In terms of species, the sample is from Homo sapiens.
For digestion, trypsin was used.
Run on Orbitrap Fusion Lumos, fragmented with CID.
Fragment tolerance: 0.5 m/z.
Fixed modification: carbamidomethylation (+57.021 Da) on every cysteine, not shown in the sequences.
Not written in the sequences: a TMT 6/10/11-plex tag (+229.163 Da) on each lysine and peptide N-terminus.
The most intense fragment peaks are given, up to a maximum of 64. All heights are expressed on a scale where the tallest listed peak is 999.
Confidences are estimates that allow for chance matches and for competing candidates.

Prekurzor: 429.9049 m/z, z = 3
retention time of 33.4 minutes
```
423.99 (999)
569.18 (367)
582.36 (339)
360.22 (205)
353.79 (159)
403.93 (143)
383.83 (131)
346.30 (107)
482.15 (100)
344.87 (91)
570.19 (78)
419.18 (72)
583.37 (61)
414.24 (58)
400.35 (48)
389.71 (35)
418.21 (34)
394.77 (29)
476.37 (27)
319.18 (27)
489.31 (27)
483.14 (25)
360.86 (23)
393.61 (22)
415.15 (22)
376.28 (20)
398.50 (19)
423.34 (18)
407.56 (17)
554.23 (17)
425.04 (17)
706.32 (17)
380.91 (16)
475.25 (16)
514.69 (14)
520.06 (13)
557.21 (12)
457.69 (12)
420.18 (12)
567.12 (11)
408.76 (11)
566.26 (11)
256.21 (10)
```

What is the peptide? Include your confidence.
#1 ALPAHSYSGR, 0.99

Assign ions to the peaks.
319.18 y3, 344.87 y6-H2O++, 353.79 y6++, 360.22 b5++, 394.77 b6-H2O++, 403.93 b6++, 414.24 b2, 415.15 b2 isotope, 423.99 precursor-H2O+++, 476.37 b7-H2O++, 482.15 y4, 483.14 y4 isotope, 569.18 y5, 570.19 y5 isotope, 582.36 b4, 583.37 b4 isotope